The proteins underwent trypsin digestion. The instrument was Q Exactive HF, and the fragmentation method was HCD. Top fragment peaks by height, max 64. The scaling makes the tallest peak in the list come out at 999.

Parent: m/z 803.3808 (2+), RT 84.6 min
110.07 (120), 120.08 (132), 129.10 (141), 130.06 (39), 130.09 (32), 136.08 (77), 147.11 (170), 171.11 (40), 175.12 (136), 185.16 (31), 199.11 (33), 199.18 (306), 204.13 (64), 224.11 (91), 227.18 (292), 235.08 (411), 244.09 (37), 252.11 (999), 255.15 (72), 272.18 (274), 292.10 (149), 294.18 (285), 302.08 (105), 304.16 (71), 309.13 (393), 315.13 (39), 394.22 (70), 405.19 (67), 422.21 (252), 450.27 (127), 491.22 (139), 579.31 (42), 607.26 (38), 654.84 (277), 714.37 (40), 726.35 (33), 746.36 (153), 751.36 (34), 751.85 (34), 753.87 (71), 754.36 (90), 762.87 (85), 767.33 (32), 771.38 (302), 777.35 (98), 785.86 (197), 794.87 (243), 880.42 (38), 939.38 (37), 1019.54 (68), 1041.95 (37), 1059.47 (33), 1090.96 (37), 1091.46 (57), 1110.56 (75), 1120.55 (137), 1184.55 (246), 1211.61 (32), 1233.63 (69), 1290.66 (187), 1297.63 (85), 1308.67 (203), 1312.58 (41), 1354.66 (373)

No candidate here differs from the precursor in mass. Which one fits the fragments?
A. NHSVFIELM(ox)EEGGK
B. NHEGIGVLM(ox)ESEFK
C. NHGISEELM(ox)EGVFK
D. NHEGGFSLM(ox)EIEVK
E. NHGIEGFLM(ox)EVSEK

(C)
b and y ions that find a matching peak: 5 for A, 6 for B, 16 for C, 4 for D and 8 for E.

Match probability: 99%
Ions assigned: 110.07: imm(H); 120.08: imm(F); 129.10: y1-H2O; 130.09: y1-NH3; 147.11: y1; 171.11: int GI; 224.11: a2; 235.08: b2-NH3; 252.11: b2; 292.10: b3-NH3; 294.18: y2; 309.13: b3; 394.22: a4; 405.19: b4-NH3; 422.21: b4; 450.27: y4; 579.31: y5; 607.26: b11(2+); 714.37: y13-CH4SO(2+); 726.35: y6; 746.36: y13(2+); 767.33: b7; 771.38: p-CH4SO(2+); 794.87: p-NH3(2+); 880.42: b8; 1120.55: y10-CH4SO; 1184.55: y10; 1233.63: y11-CH4SO; 1290.66: y12-CH4SO; 1297.63: y11; 1312.58: b12; 1354.66: y12